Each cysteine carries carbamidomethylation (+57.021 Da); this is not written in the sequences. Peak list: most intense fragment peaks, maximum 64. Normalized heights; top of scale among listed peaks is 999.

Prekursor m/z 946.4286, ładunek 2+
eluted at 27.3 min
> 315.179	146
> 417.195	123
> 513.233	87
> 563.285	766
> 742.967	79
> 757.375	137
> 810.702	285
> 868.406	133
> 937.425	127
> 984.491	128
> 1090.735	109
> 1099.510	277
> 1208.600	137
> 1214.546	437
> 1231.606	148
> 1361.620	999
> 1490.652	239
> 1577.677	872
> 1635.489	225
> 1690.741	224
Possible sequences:
1. SNLSEFDDVQGHPGFDK (confident)
Mods: none; Elemental formula: C82H118N22O30; Calculated monoisotopic mass: 1890.8384 Da; Explained intensity: 78%; Backbone bonds with an ion: 9 of 16; Measured neutral mass: 1890.843 Da; Order taken from the database: S1-N2, V9-Q10, G11-H12, P13-K17
Fragment ions: 513.233 b5-H2O | 563.285 y5 | 757.375 y7 | 868.406 y8-NH3 | 937.425 precursor-H2O 2+ | 984.491 y9 | 1099.510 y10 | 1214.546 y11 | 1361.620 y12 | 1490.652 y13 | 1577.677 y14 | 1690.741 y15

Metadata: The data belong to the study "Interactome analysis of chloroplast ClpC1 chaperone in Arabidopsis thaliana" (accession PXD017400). Sample species: Arabidopsis thaliana. Sample details: material: rosette leaf, StrepTactin affinity eluate. Proteins were proteolysed with trypsin. The spectra were recorded on Q Exactive.